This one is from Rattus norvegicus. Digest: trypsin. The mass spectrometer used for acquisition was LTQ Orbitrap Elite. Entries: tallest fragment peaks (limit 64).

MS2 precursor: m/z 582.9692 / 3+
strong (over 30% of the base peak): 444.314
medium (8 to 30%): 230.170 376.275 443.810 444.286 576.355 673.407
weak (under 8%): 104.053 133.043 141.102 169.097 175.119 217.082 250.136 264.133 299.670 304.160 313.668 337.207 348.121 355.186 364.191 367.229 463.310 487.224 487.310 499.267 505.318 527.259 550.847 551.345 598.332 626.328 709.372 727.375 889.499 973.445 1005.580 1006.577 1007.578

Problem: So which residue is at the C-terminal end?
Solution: K, that is, lysine.

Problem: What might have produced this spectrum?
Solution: [TMT6plex]-HC[Carbamidomethyl]VTMDTPAEK[TMT6plex]
How sure: secure, 99%
Lower-ranked matches: n/a

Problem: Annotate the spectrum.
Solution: 104.053: imm M, 133.043: imm C(cam), 230.170: whole tag, 264.133: b(2)++, 313.668: b(3)++, 337.207: y(4)++, 348.121: internal TMD, 355.186: b(4)-H2O++, 364.191: b(4)++, 367.229: b(1), 376.275: y(1), 487.224: b(6)++, 487.310: y(2)-H2O, 499.267: a(2), 505.318: y(2), 527.259: b(2), 576.355: y(3), 598.332: a(3), 626.328: b(3), 673.407: y(4), 727.375: b(4), 973.445: b(6)

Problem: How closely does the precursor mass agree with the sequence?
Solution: The m/z calculates to 582.9688, so the error is +0.7 ppm.

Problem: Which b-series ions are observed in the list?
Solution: b1, b2, b3, b4 and b6.

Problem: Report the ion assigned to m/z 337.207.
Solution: At m/z 337.207: y(4)++, corresponding to the last 4 residues (PAEK), charge 2+.